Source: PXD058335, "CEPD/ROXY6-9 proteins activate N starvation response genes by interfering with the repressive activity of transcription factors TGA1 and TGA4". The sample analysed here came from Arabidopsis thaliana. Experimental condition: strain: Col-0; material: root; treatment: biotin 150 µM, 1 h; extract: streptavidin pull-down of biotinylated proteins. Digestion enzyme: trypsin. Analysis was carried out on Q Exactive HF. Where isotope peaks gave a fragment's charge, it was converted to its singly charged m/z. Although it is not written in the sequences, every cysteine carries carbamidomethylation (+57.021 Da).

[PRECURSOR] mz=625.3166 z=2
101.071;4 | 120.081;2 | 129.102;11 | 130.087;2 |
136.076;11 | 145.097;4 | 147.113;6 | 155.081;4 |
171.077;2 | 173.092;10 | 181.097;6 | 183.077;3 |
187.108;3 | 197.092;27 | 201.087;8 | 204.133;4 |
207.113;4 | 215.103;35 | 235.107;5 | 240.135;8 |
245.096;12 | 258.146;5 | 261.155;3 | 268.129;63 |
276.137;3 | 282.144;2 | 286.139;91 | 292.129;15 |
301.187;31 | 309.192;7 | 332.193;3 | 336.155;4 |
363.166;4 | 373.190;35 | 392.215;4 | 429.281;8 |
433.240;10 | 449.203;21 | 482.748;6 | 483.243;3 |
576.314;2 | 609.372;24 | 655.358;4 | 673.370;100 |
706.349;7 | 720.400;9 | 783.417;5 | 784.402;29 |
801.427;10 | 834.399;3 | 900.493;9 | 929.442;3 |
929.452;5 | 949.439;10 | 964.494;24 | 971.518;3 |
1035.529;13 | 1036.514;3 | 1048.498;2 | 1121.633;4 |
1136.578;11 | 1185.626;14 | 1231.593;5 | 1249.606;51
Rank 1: [+42.0106]-ATAYQPM[+15.9949]KPGK, 0.99
Mods: acetylation on the N-terminus and oxidation on M7; Chemical formula: C55H88N14O17S; Precursor mass error: +1.1 ppm; Matched intensity: 79%; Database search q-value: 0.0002; Neutral mass: 1248.619 Da
Explained peaks: imm. Q at 101.07, y1-H2O at 129.10, y1-NH3 at 130.09, imm. Y at 136.08, internal-TA-CO at 145.10, y1 at 147.11, internal-PG at 155.08, internal-TA at 173.09, a2 at 187.11, b2-H2O at 197.09, y2 at 204.13, internal-AY-CO at 207.11, b2 at 215.10, internal-AY at 235.11, internal-PM[+15.9949] at 245.10, a3 at 258.15, b3-H2O at 268.13, internal-M[+15.9949]K at 276.14, b3 at 286.14, internal-YQ at 292.13, y3 at 301.19, internal-TAY at 336.16, internal-AYQ at 363.17, internal-PM[+15.9949]K at 373.19, y4 at 429.28, b4 at 449.20, y8++ at 482.75, y5 at 576.31, y6-CH4SO at 609.37, y6 at 673.37, y7-NH3 at 784.40, y7 at 801.43, y8-CH4SO at 900.49, b8 at 949.44, y8 at 964.49, y9 at 1035.53, y10 at 1136.58